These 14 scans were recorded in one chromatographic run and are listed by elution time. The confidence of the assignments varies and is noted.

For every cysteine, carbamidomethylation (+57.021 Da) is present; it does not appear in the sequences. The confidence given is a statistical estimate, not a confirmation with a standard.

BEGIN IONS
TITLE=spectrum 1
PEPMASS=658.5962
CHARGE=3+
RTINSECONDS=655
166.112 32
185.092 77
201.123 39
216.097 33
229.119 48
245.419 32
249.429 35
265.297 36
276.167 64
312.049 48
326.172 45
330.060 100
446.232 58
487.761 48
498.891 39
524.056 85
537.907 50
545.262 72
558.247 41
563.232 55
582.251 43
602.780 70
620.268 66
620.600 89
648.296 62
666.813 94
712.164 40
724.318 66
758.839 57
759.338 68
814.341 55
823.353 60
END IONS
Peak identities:
166.112	y_2++
487.761	y_8++
545.262	y_9++
602.780	y_10++
666.813	y_11++
724.318	y_12++
758.839	y_13-H3PO4++
823.353	y_14-H3PO4++
759.338	y_13-H3PO4++ 13C
Likeliest peptide: ETES[Phospho]DQDDEAEKADRR
Match probability: 0.98
Mods: phosphorylation on S4; Taxon: Mus musculus; Residues the ladder does not order: E1-S4, E9-D14

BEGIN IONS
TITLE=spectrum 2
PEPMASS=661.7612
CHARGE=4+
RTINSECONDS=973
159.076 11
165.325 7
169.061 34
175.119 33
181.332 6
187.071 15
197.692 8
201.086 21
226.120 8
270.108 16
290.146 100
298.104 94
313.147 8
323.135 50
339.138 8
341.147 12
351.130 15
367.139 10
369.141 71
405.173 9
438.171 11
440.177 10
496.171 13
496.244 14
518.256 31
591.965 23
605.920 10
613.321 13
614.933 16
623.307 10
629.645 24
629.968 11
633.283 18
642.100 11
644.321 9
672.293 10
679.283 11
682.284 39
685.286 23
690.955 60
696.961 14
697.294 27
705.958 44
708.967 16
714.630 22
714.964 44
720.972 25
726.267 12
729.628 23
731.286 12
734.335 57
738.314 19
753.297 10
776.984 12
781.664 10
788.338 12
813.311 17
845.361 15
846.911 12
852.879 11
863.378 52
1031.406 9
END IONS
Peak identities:
175.119	y_1+
290.146	y_2+
405.173	y_3+
518.256	y_4+
633.283	y_5+
734.335	y_6+
863.378	y_7+
496.244	y_8++
731.286	y_12++
729.628	y_19+++
753.297	y_20+++
776.984	y_21+++
187.071	b_2+
845.361	y_7-H2O+
169.061	b_2-H2O+
298.104	b_3-H2O+
369.141	b_4-H2O+
440.177	b_5-H2O+
159.076	a_2+
201.086	int EA
367.139	int GGDH
Likeliest peptide: EGEAAGGDHETES[Phospho]TSDKETDIDDR
Match probability: 0.45
Next best: EGEAAGGDHETESTS[Phospho]DKETDIDDR - 0.20; EGEAAGGDHETEST[Phospho]SDKETDIDDR - 0.15; EGEAAGGDHET[Phospho]ESTSDKETDIDDR - 0.15
Localization is not certain.
Taxon: Mus musculus

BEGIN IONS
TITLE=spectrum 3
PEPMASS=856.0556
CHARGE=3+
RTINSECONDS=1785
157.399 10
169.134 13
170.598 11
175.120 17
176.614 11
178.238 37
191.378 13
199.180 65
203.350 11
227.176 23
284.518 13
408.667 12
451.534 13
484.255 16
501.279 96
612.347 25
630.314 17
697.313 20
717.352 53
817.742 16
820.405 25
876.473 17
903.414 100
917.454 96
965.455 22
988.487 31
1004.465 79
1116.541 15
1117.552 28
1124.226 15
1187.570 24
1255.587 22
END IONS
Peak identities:
175.120	y_1+
501.279	y_4+
630.314	y_5+
717.352	y_6+
903.414	y_8+
1004.465	y_9+
1117.552	y_10+
227.176	b_2+
484.255	y_4-NH3+
199.180	a_2+
Likeliest peptide: IIS[Phospho]AHGCKVDNSSLTGESEPQTR
Match probability: 0.35
Next best: IISAHGCKVDNSS[Phospho]LTGESEPQTR - 0.30; IISAHGCKVDNS[Phospho]SLTGESEPQTR - 0.25
Localization is not certain.
Taxon: Mus musculus

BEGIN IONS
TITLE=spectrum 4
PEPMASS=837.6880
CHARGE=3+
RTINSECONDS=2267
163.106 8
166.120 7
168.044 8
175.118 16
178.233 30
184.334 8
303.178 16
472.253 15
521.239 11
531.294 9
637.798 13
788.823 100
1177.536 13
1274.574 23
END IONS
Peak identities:
175.118	y_1+
303.178	y_3+
531.294	y_5+
1177.536	y_12+
1274.574	y_13+
637.798	y_13++
Likeliest peptide: NTADS[Phospho]PTGEAAAAPGPSSSACLDAGR
Match probability: 0.45
Next best: NT[Phospho]ADSPTGEAAAAPGPSSSACLDAGR - 0.05; NTADSPT[Phospho]GEAAAAPGPSSSACLDAGR - 0.05
Localization is not certain.

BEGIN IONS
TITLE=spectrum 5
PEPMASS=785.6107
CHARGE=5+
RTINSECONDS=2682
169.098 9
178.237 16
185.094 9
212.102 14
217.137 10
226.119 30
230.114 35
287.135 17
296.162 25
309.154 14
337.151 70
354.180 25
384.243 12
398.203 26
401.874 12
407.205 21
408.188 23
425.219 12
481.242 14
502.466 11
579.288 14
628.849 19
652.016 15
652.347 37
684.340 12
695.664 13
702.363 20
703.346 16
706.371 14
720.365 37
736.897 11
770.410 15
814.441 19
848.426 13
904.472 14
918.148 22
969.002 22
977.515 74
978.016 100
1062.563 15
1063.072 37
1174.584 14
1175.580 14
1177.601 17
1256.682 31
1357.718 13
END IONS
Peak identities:
1256.682	y_10+
628.849	y_10++
1357.718	y_11+
814.441	y_14++
977.515	y_17++
652.016	y_17+++
1062.563	y_19++
226.119	b_2+
354.180	b_3+
425.219	b_4+
720.365	b_7+
1174.584	b_11+
706.371	y_12-NH3++
770.410	y_13-NH3++
969.002	y_17-NH3++
337.151	b_3-NH3+
407.205	b_4-H2O+
408.188	b_4-NH3+
702.363	b_7-H2O+
703.346	b_7-NH3+
169.098	int AP
212.102	int QT-H2O
230.114	int QT
287.135	int TQG
296.162	int PPT
398.203	int QTPA
978.016	y_17++ 13C
1063.072	y_19++ 13C
1175.580	b_11+ 13C
Likeliest peptide: QPQAPPTPQQTPATQTQGLPTQAQATPQHQQQHLLK
Match probability: 0.90
Mods: none; Taxon: Mus musculus; Residues the ladder does not order: Q1-P2, P5-T7, P8-T11, P12-Q17, G18-L19, P20-Q22, A23-A25, P27-K36

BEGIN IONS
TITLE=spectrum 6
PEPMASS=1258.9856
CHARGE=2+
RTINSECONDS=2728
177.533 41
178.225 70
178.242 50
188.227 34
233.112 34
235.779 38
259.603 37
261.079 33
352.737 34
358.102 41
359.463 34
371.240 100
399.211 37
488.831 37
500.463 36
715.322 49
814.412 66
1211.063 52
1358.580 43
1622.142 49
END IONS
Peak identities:
371.240	y_3+
814.412	y_6+
1358.580	y_11+
Likeliest peptide: S[Phospho]ADCSVQTDDEDNADWEQPVR
Match probability: 0.40
Next best: SADCSVQT[Phospho]DDEDNADWEQPVR - 0.10; SADCS[Phospho]VQTDDEDNADWEQPVR - 0.10
Localization is not certain.

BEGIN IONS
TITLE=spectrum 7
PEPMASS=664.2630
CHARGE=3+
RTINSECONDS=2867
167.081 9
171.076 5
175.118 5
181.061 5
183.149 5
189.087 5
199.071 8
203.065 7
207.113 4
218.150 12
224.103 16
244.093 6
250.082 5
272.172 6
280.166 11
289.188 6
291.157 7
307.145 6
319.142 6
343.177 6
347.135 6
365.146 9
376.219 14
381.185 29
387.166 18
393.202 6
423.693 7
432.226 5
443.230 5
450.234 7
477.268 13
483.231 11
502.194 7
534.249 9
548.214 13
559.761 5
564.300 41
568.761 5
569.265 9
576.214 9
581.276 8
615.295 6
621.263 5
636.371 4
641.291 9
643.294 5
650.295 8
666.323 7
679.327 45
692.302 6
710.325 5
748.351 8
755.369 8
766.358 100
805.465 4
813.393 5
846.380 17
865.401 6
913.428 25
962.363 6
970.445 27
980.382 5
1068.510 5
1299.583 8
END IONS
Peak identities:
218.150	y_2+
289.188	y_3+
376.219	y_4+
477.268	y_5+
564.300	y_6+
679.327	y_7+
766.358	y_8+
913.428	y_9+
970.445	y_10+
534.249	y_11++
748.351	y_8-H2O+
568.761	y_12-H3PO4++
1299.583	y_13-H3PO4+
650.295	y_13-H3PO4++
755.369	y_15-H3PO4++
199.071	b_2-H2O+
980.382	b_9-H3PO4+
189.087	a_2+
203.065	int SD
Likeliest peptide: ESS[Phospho]PLYS[Phospho]PGFSDSTSAAK
Match probability: 0.70
Next best: ES[Phospho]SPLYS[Phospho]PGFSDSTSAAK - 0.25
Localization is not certain.
Taxon: Mus musculus

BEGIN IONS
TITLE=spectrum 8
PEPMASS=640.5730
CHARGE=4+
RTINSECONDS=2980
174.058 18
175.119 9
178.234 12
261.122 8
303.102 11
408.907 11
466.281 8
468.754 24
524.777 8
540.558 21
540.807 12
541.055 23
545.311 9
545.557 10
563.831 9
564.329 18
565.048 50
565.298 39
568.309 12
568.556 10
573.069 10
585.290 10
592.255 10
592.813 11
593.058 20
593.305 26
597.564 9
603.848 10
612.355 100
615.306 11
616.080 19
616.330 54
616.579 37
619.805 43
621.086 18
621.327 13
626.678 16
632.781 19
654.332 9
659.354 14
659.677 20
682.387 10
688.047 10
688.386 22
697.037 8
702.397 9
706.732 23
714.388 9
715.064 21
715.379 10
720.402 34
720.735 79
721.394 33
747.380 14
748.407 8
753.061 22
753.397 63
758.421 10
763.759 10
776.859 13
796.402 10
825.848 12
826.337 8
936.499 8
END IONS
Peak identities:
175.119	y_1+
466.281	y_4+
563.831	y_11++
612.355	y_12++
568.309	y_15+++
697.037	y_19+++
753.061	y_21+++
565.048	y_21++++
174.058	b_1+
303.102	b_2+
585.290	b_10++
702.397	y_6-NH3+
603.848	y_12-NH3++
619.805	b_11-H3PO4++
616.080	prec-H3PO4++++
565.298	y_21++++ 13C
616.330	prec-H3PO4++++ 13C
616.579	prec-H3PO4++++ 13C2
Likeliest peptide: [Acetyl]-MEPALGSERRS[Phospho]PPGPGVPRPPPR
Match probability: 0.85
Mods: acetylation on the N-terminus and phosphorylation on S11; Taxon: Mus musculus; Residues the ladder does not order: P3-A4, L5-E8, P13-R19

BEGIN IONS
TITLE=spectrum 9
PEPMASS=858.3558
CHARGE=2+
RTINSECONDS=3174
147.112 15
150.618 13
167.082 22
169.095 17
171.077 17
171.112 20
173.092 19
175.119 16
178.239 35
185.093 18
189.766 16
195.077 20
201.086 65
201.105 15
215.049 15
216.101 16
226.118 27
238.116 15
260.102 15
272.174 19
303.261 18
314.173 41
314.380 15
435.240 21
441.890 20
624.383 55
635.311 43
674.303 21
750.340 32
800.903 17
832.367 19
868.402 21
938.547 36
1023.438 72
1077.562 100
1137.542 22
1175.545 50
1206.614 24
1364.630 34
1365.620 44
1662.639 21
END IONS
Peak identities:
175.119	y_1+
272.174	y_2+
435.240	y_3+
635.311	y_5+
750.340	y_6+
1023.438	y_9+
1364.630	y_12+
674.303	y_12-NH3++
868.402	b_9-H3PO4+
Likeliest peptide: S[Phospho]SPPMLSADDAEYPR
Match probability: 0.50
Next best: SS[Phospho]PPMLSADDAEYPR - 0.45
Localization is not certain.
Taxon: Mus musculus

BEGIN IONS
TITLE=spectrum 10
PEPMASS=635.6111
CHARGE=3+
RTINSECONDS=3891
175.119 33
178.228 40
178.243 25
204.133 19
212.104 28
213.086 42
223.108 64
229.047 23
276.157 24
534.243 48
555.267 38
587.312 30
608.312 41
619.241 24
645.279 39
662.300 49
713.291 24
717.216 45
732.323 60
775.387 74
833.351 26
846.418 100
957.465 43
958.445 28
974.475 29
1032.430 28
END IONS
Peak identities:
276.157	y_2+
534.243	y_4+
662.300	y_5+
775.387	y_6+
846.418	y_7+
974.475	y_8+
717.216	b_6+
645.279	y_5-NH3+
957.465	y_8-NH3+
619.241	b_6-H3PO4+
732.323	b_7-H3PO4+
223.108	a_2+
213.086	int PD
Likeliest peptide: SYSS[Phospho]PDITQALQEEEK
Match probability: 0.55
Next best: S[Phospho]YSSPDITQALQEEEK - 0.30; SYS[Phospho]SPDITQALQEEEK - 0.10
Localization is not certain.
Taxon: Mus musculus

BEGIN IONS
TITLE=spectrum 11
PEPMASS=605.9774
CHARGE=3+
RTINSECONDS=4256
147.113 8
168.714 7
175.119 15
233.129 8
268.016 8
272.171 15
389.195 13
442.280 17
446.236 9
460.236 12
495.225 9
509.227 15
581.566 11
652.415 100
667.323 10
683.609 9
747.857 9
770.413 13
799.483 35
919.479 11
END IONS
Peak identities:
175.119	y_1+
442.280	y_4+
652.415	y_6+
799.483	y_7+
509.227	b_9++
919.479	b_9-H3PO4+
460.236	b_9-H3PO4++
Likeliest peptide: TDS[Phospho]SKAPLHFPIPAVR
Match probability: 0.35
Next best: TDSS[Phospho]KAPLHFPIPAVR - 0.30; T[Phospho]DSSKAPLHFPIPAVR - 0.25
Localization is not certain.
Taxon: Mus musculus

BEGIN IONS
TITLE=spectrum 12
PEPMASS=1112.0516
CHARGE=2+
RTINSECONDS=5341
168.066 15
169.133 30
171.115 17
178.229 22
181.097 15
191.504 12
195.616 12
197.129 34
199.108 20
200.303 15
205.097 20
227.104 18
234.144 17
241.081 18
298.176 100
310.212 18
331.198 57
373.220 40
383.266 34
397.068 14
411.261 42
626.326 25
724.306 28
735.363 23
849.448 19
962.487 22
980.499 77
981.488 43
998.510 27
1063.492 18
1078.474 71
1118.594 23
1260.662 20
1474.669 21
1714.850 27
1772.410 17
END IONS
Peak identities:
373.220	y_3+
724.306	y_6+
1078.474	y_9+
1474.669	y_13+
199.108	b_2+
298.176	b_3+
411.261	b_4+
626.326	y_6-H3PO4+
980.499	y_9-H3PO4+
1714.850	y_17-H3PO4+
181.097	b_2-H2O+
171.115	a_2+
383.266	a_4+
169.133	int PV-CO
197.129	int PV
310.212	int PVL
Likeliest peptide: TPVLPSGPPIADPWAPSS[Phospho]PTR
Match probability: 0.80
Next best: TPVLPSGPPIADPWAPS[Phospho]SPTR - 0.10
Localization is not certain.
Taxon: Mus musculus

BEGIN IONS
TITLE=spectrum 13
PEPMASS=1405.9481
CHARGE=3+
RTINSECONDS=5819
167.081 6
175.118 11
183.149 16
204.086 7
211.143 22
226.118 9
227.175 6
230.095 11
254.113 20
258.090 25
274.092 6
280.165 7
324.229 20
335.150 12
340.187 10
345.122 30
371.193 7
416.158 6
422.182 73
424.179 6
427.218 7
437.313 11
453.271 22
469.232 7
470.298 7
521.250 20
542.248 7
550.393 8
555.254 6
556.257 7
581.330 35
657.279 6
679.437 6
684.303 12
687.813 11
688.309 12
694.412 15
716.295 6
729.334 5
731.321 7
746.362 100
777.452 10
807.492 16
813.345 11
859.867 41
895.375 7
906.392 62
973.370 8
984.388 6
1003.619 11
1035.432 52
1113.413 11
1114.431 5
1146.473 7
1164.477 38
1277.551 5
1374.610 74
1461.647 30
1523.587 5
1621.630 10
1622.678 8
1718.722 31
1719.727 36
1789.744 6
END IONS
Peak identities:
175.118	y_1+
335.150	y_2+
422.182	y_3+
521.250	y_4+
746.362	y_6+
906.392	y_7+
1035.432	y_8+
1164.477	y_9+
1277.551	y_10+
1374.610	y_11+
687.813	y_11++
1461.647	y_12+
731.321	y_12++
1718.722	y_14+
859.867	y_14++
1789.744	y_15+
895.375	y_15++
227.175	b_2+
324.229	b_3+
437.313	b_4+
550.393	b_5+
679.437	b_6+
807.492	b_7+
1003.619	b_9+
729.334	y_6-NH3+
1146.473	y_9-H2O+
183.149	int IP-CO
211.143	int IP
226.118	int QP
230.095	int PC-CO
258.090	int PC
340.187	int PLE
345.122	int PCS
371.193	int LEQ
416.158	int APCS
427.218	int PVTE
453.271	int PLLE
469.232	int PLEE
542.248	int PVTED
581.330	int PLLEQ
684.303	int PCSPLE
688.309	y_11++ 13C
1719.727	y_14+ 13C
Likeliest peptide: LIPLLEQPVTEDDS[Phospho]EEEFFDAPCSPLEECPQVSCR
Match probability: 0.55
Next best: LIPLLEQPVT[Phospho]EDDSEEEFFDAPCSPLEECPQVSCR - 0.40
Localization is not certain.
Taxon: Mus musculus

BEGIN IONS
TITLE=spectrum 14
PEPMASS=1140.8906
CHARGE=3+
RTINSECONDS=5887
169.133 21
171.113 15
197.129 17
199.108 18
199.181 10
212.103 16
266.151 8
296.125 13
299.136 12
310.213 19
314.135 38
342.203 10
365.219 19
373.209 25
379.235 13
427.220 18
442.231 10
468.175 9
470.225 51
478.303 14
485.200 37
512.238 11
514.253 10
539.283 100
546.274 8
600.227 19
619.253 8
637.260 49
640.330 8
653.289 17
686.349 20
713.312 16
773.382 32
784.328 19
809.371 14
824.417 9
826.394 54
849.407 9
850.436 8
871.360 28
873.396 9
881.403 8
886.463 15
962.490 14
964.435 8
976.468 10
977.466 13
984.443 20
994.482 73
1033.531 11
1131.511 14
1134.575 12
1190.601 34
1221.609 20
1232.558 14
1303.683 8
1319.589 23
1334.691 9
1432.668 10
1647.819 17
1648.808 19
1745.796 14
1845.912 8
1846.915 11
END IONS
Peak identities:
373.209	y_3+
637.260	y_5+
784.328	y_6+
871.360	y_7+
984.443	y_8+
1131.511	y_9+
1232.558	y_10+
1319.589	y_11+
1432.668	y_12+
1745.796	y_15+
873.396	y_15++
342.203	b_3+
640.330	b_6+
826.394	b_8+
994.482	b_10+
1190.601	b_12+
1303.683	b_13+
442.231	y_4-H3PO4+
539.283	y_5-H3PO4+
619.253	y_5-H2O+
686.349	y_6-H3PO4+
773.382	y_7-H3PO4+
886.463	y_8-H3PO4+
1033.531	y_9-H3PO4+
1134.575	y_10-H3PO4+
1221.609	y_11-H3PO4+
1334.691	y_12-H3PO4+
1647.819	y_15-H3PO4+
824.417	y_15-H3PO4++
1845.912	y_17-H3PO4+
809.371	b_8-NH3+
976.468	b_10-H2O+
977.466	b_10-NH3+
199.181	a_2+
169.133	int PV-CO
171.113	int PT-CO
197.129	int PV
199.108	int PT
212.103	int PN
266.151	int PAP
296.125	int PTD-H2O
299.136	int PNS
310.213	int PVL
314.135	int PTD
365.219	int PAPV
427.220	int PTDL
478.303	int PAPVL
485.200	int PNSGE
512.238	int PTPTD
514.253	int PTDLS
1846.915	y_17-H3PO4+ 13C
Likeliest peptide: ILDPNSGEPAPVLSSPTPTDLSTFLSFPS[Phospho]PEK
Match probability: 0.99
Mods: phosphorylation on S29; Taxon: Mus musculus; Residues the ladder does not order: I1-D3, P4-S6, G7-E8, P9-A10, P11-V12, S14-T17, P18-D20, P28-S29, P30-K32

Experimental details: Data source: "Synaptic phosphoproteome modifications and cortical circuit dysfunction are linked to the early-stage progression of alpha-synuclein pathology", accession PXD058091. The sample comes from Mus musculus. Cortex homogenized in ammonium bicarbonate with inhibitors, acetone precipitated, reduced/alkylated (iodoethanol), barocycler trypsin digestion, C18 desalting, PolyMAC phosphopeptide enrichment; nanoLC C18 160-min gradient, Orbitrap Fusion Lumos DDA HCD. Experimental condition: strain: C57; material: sensorimotor cortex homogenate; treatment: alpha-synuclein preformed fibrils; time: 3 months post-injection; extract: phosphopeptide enrichment (PolyMAC). The enzyme used for digestion was trypsin. Acquisition: HCD on Orbitrap Fusion Lumos.